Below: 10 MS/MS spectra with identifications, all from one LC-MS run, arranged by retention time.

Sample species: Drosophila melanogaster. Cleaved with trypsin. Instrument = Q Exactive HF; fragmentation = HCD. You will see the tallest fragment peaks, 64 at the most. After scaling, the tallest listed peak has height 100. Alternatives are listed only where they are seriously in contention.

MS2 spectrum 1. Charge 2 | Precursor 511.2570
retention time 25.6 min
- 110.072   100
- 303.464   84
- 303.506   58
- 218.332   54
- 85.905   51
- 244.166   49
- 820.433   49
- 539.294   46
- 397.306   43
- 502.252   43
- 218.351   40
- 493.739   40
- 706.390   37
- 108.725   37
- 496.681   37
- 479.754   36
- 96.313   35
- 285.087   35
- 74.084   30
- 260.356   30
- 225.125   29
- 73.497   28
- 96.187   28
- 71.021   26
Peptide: [-17.0265]-QLNGSGHTPK - 0.90
Source protein: Filamin-A (cher, Q9VEN1) | Species: Drosophila melanogaster | Observed mass: 1020.499 Da
Assigned peaks: y2+ (244.17), y5+ (539.29), b2+ (225.13), prec-H2O++ (502.25), immonium H (110.07)

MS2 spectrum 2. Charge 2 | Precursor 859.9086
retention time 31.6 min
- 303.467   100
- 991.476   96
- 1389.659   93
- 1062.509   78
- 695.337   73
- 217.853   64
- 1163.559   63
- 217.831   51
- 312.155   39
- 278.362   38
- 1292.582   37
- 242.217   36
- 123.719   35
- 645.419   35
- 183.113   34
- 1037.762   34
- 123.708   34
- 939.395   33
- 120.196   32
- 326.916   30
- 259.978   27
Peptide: VTEPETAGNNETTLDK - 0.90
Source protein: Nuclear pore complex protein Nup88 (mbo, Q9GYU8) | Species: Drosophila melanogaster | Observed mass: 1717.803 Da
Assigned peaks: y9+ (991.48), y10+ (1062.51), y11+ (1163.56), y13+ (1389.66), y13++ (695.34), b2-H2O+ (183.11), b3-H2O+ (312.16)

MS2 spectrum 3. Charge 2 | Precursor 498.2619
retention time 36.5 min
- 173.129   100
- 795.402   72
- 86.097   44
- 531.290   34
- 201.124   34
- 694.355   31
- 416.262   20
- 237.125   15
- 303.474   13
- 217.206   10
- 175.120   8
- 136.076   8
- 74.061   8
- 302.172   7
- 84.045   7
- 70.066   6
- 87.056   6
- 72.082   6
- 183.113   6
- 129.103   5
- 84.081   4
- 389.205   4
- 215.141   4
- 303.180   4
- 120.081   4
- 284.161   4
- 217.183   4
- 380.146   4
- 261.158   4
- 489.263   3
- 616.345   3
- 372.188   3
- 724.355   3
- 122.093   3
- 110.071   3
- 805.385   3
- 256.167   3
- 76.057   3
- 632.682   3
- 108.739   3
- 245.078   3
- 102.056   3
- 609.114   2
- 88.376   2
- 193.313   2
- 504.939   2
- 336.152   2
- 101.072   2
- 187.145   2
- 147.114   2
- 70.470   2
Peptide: SLTYDLQR - 0.99
Source protein: Tumor suppressor protein 101 (TSG101, Q9VVA7) | Species: Drosophila melanogaster | Observed mass: 994.509 Da
Assigned peaks: y1+ (175.12), y2+ (303.18), y3+ (416.26), y4+ (531.29), y5+ (694.36), y6+ (795.40), b2+ (201.12), b3+ (302.17), b2-H2O+ (183.11), b3-H2O+ (284.16), a2+ (173.13), prec-H2O++ (489.26), LT-CO internal (187.15), LT internal (215.14), TYD internal (380.15), immonium T (74.06), immonium Q-NH3 (84.05), immonium L/I (86.10), immonium Q (101.07), immonium Y (136.08)

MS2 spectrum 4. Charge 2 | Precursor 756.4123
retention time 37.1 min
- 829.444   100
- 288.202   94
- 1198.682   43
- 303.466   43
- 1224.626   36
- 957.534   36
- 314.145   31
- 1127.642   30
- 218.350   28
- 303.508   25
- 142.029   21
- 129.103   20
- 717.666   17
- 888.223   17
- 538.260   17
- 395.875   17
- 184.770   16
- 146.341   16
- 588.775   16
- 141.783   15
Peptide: NAQAGLKPESIDIR - 0.90
Source protein: Actin-related protein 2/3 complex subunit 2 (Arpc2, Q9VIM5) | Species: Drosophila melanogaster | Observed mass: 1510.810 Da
Assigned peaks: y2+ (288.20), y7+ (829.44), y8+ (957.53), y10+ (1127.64), y11+ (1198.68), b3+ (314.15), b12+ (1224.63), b6-NH3+ (538.26)

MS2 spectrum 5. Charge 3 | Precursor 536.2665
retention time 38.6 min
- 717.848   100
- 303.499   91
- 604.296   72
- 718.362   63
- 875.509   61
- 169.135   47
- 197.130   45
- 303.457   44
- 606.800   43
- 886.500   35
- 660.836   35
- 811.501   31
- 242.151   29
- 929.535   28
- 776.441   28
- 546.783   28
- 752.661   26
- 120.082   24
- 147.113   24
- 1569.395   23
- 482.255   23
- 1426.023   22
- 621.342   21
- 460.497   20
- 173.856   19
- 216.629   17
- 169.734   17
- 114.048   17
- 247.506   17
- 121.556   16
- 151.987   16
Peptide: ATNLDEVREFQER - 0.90
Source protein: Ubiquitin carboxyl-terminal hydrolase (Usp5, Q9VZU7) | Species: Drosophila melanogaster | Observed mass: 1605.778 Da
Assigned peaks: y7++ (482.26), y8++ (546.78), y9++ (604.30), y10++ (660.84), y11++ (717.85), immonium F (120.08)

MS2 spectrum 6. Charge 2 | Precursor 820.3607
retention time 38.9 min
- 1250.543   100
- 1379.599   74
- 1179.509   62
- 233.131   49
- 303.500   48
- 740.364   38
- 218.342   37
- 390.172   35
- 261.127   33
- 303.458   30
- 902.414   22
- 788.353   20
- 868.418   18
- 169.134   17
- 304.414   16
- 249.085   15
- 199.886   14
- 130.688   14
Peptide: M[+15.9949]LEAGGYNYYGTER - 0.90
Source protein: DNA-directed RNA polymerase I subunit RPA2 (Polr1B, P20028) | Species: Drosophila melanogaster | Observed mass: 1638.707 Da
Assigned peaks: y6+ (788.35), y7+ (902.41), y10+ (1179.51), y11+ (1250.54), y12+ (1379.60), b2+ (261.13), b3+ (390.17), a2+ (233.13)

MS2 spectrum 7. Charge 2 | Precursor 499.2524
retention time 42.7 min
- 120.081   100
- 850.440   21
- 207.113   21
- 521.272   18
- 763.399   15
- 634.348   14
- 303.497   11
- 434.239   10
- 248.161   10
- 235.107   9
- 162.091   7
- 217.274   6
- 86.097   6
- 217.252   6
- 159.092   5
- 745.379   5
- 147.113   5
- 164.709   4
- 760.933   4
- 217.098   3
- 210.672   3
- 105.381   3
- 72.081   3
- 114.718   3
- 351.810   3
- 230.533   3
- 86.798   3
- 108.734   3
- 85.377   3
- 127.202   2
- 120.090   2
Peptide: FSEISWTK - 0.99
Observed mass: 996.490 Da
Assigned peaks: y1+ (147.11), y2+ (248.16), y3+ (434.24), y4+ (521.27), y5+ (634.35), y6+ (763.40), y7+ (850.44), b2+ (235.11), b2-H2O+ (217.10), a2+ (207.11), immonium L/I (86.10), immonium F (120.08), immonium W (159.09)

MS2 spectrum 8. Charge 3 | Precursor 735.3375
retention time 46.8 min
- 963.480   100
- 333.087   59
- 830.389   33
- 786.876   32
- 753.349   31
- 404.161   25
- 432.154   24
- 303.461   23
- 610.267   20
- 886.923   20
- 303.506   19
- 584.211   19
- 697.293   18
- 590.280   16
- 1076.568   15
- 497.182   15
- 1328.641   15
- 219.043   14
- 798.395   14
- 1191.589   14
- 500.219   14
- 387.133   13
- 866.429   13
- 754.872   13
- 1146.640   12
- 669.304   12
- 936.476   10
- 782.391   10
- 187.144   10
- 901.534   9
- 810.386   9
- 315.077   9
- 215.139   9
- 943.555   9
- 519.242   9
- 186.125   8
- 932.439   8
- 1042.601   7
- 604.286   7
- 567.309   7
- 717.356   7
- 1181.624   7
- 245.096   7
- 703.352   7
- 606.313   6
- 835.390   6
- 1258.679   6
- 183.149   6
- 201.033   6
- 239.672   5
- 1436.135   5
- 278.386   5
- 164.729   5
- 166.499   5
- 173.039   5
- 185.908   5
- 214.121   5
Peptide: C[+58.0055]GNVISPM[+15.9949]HDIPLYANEEK - 0.90
Observed mass: 2202.991 Da
Assigned peaks: y4+ (519.24), y5+ (590.28), y6+ (753.35), y7+ (866.43), y8+ (963.48), y9+ (1076.57), y10+ (1191.59), y11+ (1328.64), y13++ (786.88), y14++ (830.39), y15++ (886.92), y16++ (936.48), b2+ (219.04), b3+ (333.09), b4+ (432.15), y13-CH4SO++ (754.87), y14-CH4SO++ (798.40), b2-H2O+ (201.03), b3-H2O+ (315.08), a4+ (404.16), NV-CO internal (186.13), NV internal (214.12), PM[+15.9949] internal (245.10), PM[+15.9949]HD internal (497.18), PM[+15.9949]HDI internal (610.27)

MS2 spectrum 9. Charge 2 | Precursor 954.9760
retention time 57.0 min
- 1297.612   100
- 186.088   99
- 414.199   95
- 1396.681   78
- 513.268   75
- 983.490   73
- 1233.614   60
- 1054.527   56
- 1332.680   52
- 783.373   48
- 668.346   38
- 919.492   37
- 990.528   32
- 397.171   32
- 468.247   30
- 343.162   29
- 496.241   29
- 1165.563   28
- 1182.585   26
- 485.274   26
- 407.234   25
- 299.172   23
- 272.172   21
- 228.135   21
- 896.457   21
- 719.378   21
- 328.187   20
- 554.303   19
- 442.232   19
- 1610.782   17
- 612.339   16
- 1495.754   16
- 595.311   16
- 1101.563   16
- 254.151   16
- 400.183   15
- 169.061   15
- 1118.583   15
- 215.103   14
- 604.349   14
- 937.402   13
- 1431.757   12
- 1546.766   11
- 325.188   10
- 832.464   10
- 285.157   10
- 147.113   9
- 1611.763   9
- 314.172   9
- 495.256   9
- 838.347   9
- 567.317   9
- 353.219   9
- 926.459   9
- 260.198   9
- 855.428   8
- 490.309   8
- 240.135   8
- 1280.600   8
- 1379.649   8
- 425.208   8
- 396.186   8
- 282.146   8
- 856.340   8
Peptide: ANLDVVDQASIDNFM[+15.9949]IK - 0.99
Source protein: Enolase (Eno, P15007) | Species: Drosophila melanogaster | Observed mass: 1907.937 Da
Assigned peaks: y1+ (147.11), y2+ (260.20), y3+ (407.23), y4+ (554.30), y5+ (668.35), y6+ (783.37), y7+ (896.46), y8+ (983.49), y9+ (1054.53), y10+ (1182.59), y11+ (1297.61), y12+ (1396.68), y13+ (1495.75), y14+ (1610.78), b2+ (186.09), b3+ (299.17), b4+ (414.20), b5+ (513.27), b6+ (612.34), b8+ (855.43), b9+ (926.46), y5-CH4SO+ (604.35), y6-CH4SO+ (719.38), y7-CH4SO+ (832.46), y8-CH4SO+ (919.49), y9-CH4SO+ (990.53), y10-CH4SO+ (1118.58), y10-NH3+ (1165.56), y11-CH4SO+ (1233.61), y12-CH4SO+ (1332.68), y12-NH3+ (1379.65), y13-CH4SO+ (1431.76), b2-NH3+ (169.06), b3-NH3+ (282.15), b4-H2O+ (396.19), b4-NH3+ (397.17), b5-H2O+ (495.26), b5-NH3+ (496.24), b6-NH3+ (595.31), a5+ (485.27), DV internal (215.10), NL internal (228.14), DVV internal (314.17), LDV internal (328.19), NLD internal (343.16), NLDV internal (442.23)

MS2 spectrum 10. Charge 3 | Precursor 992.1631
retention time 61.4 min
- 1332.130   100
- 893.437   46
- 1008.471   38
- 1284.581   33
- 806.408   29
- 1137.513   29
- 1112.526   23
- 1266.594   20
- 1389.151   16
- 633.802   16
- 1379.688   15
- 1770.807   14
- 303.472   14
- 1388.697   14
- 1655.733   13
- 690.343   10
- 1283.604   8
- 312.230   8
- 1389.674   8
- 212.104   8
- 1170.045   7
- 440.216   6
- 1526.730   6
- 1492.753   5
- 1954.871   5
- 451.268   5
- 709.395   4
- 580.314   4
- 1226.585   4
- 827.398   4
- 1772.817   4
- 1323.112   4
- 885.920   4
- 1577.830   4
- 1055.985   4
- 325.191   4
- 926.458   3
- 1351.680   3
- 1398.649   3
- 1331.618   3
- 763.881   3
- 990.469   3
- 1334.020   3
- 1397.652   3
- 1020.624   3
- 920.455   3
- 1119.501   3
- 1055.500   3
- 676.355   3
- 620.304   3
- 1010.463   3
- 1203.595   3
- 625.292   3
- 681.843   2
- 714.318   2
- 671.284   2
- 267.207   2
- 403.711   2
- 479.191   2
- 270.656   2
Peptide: VVIPNLDIRPSDEEIFEDSPEEYIR - 0.99
Source protein: Exportin-2 (Cse1, Q9XZU1) | Species: Drosophila melanogaster | Observed mass: 2973.467 Da
Assigned peaks: y3+ (451.27), y4+ (580.31), y6+ (806.41), y6++ (403.71), y7+ (893.44), y8+ (1008.47), y9+ (1137.51), y10+ (1284.58), y11+ (1397.65), y12+ (1526.73), y13+ (1655.73), y16+ (1954.87), y17++ (1055.99), y18++ (1112.53), y19++ (1170.05), y20++ (1226.59), y21++ (1283.60), y22++ (1332.13), y23++ (1388.70), b3+ (312.23), b9+ (1020.62), b14+ (1577.83), y8-H2O+ (990.47), y9-H2O+ (1119.50), y22-H2O++ (1323.11), y23-H2O++ (1379.69), PN internal (212.10), IPN internal (325.19), PNLD internal (440.22), y11+ isotope (1398.65)